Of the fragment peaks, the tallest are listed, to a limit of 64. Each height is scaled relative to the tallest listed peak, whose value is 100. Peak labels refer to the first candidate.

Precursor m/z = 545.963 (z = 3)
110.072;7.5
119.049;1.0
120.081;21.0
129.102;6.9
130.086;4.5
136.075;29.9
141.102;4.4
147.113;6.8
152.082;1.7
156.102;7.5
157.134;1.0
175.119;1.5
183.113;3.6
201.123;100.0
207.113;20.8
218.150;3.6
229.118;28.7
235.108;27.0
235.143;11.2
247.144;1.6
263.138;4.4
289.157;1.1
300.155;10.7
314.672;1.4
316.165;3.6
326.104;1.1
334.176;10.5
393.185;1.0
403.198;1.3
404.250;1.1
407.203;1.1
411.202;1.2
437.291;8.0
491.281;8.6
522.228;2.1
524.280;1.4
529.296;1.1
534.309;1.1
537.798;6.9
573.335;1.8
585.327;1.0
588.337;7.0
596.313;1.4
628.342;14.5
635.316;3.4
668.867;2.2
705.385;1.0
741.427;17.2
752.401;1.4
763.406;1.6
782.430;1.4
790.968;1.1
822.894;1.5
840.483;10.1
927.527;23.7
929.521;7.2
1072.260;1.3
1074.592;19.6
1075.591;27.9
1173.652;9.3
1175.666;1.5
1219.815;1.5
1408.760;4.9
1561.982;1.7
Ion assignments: 147.113 (y1); 218.150 (y2); 404.250 (y4); 491.281 (y5); 628.342 (y6); 314.672 (y6 2+); 741.427 (y7); 840.483 (y8); 927.527 (y9); 1074.592 (y10); 537.798 (y10 2+); 1173.652 (y11); 668.867 (y12 2+); 229.118 (b2); 300.155 (b3); 129.102 (y1-H2O); 130.086 (y1-NH3); 201.123 (a2); 207.113 (AY-CO internal); 235.108 (AY internal); 235.143 (YV-CO internal); 247.144 (VF internal); 263.138 (YV internal); 334.176 (AYV internal); 110.072 (imm(H)); 120.081 (imm(F)); 136.075 (imm(Y))
Call: DIAYVFSVIHSSVAK
Confidence in the match: secure, 99%
Modifications: none
Elemental formula: C76H118N18O22
Intensity explained: 78%
Cleavages seen: 12 of 14
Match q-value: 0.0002
Measured neutral mass: 1634.867 Da

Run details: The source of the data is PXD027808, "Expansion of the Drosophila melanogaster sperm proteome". The sample was prepared from Drosophila melanogaster. Sample details: strain: w1118; material: sperm from seminal vesicles; time: 7 days old; medium: cornmeal medium. Digested with trypsin. MS used: Q Exactive.